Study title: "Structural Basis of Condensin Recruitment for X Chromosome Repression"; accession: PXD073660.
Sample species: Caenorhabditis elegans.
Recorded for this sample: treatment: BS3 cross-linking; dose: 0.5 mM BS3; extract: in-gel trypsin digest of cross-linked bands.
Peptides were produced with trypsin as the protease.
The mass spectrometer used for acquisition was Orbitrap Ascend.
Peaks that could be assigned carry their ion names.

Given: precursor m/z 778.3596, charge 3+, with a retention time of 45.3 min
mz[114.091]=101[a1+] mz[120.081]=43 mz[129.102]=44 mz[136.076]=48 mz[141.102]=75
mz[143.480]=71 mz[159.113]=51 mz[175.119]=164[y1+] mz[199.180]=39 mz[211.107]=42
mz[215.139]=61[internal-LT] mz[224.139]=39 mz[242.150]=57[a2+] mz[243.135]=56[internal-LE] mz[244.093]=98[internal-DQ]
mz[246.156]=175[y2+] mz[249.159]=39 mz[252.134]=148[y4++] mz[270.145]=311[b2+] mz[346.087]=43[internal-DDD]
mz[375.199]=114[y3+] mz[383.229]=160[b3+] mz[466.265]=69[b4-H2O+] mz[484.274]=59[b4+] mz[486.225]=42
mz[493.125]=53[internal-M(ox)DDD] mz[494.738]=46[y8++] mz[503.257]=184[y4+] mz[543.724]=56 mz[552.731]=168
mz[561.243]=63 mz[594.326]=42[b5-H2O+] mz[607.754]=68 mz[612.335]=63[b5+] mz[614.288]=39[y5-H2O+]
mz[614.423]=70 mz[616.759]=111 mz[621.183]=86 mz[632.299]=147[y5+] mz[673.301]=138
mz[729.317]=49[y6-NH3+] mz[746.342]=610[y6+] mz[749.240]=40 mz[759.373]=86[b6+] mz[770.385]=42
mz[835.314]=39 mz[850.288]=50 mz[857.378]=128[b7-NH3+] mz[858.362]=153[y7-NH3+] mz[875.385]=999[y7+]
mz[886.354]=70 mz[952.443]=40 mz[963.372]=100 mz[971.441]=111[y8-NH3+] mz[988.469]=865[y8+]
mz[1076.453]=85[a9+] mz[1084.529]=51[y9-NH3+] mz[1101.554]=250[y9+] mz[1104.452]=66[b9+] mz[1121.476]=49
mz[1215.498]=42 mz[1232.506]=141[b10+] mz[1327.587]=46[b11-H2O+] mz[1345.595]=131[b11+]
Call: (ac)-VQLTQM(ox)DDDQLLENEQEAR (0.80)
Neutral mass: 2332.057 Da